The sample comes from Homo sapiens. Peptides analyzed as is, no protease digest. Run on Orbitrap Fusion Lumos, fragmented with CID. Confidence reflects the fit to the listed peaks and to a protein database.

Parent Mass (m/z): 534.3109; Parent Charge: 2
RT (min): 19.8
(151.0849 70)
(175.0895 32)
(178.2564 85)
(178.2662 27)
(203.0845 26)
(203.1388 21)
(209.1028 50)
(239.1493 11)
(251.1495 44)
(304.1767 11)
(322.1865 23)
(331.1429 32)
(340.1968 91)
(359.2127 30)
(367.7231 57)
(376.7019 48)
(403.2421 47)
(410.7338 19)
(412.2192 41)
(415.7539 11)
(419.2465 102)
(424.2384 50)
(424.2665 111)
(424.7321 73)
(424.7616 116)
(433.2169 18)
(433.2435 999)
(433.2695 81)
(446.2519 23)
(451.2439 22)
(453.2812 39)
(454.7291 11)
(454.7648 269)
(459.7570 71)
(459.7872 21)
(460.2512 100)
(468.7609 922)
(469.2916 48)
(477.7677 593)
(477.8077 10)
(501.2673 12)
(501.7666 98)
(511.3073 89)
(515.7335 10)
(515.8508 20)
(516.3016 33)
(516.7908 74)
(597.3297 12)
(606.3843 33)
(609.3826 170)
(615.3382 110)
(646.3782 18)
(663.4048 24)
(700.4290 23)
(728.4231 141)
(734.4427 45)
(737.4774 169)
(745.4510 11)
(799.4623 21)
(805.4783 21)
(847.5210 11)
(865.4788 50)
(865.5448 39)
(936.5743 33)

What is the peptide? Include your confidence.
* MAQKRIHAL - secure

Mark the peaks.
433.2435 -> b_7^2, 468.7609 -> b_8^2, 609.3826 -> y_5, 737.4774 -> y_6, 728.4231 -> b_6, 424.7616 -> y_7-NH3^2, 615.3382 -> b_5, 460.2512 -> b_8-NH3^2, 340.1968 -> y_3, 433.2695 -> y_7^2, 424.7321 -> b_7-NH3^2, 459.7570 -> b_8-H2O^2, 209.1028 -> internal HA, 424.2384 -> b_7-H2O^2, 865.4788 -> b_7, 251.1495 -> internal IH, 453.2812 -> y_4, 936.5743 -> y_8, 331.1429 -> b_3, 175.0895 -> a_2, 203.0845 -> b_2, 700.4290 -> a_6, 322.1865 -> y_3-H2O, 203.1388 -> y_2, 597.3297 -> b_5-H2O

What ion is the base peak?
Ion: b_7^2. m/z: 433.2435. Corresponds to the first 7 residues (MAQKRIH), charge 2+.

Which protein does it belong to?
Regulator of G-protein signaling 5 (RGS5, O15539), residues 153 to 161.